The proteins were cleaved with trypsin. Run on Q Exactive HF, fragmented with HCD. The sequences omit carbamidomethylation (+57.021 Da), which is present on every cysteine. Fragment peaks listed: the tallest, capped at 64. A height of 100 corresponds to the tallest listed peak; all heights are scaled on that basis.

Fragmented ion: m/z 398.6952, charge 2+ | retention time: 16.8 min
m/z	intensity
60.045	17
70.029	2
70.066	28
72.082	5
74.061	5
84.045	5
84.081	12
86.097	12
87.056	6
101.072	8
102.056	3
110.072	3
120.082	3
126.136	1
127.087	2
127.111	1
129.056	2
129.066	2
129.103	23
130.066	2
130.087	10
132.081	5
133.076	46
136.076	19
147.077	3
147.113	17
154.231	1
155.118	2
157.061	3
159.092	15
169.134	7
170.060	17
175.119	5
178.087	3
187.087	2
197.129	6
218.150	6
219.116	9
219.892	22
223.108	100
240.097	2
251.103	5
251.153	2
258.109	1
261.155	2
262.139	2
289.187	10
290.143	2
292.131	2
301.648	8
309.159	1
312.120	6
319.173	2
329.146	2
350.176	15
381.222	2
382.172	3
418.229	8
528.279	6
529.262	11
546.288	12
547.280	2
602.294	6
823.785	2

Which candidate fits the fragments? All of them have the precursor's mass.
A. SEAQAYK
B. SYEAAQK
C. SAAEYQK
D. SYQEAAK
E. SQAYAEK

(D)
The matched b and y ions number 1 for A, 3 for B, 1 for C, 6 for D and 1 for E.

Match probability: 99%
Explained peaks: {"147.113": "y1", "218.150": "y2", "289.187": "y3", "418.229": "y4", "546.288": "y5", "251.103": "b2", "129.103": "y1-H2O", "130.087": "y1-NH3", "528.279": "y5-H2O", "529.262": "y5-NH3", "60.045": "a1", "223.108": "a2", "240.097": "int(QE-H2O)", "258.109": "int(QE)", "292.131": "int(YQ)", "329.146": "int(QEA)", "84.045": "imm. E-H2O", "84.081": "imm. K-NH3", "101.072": "imm. Q", "102.056": "imm. E", "136.076": "imm. Y"}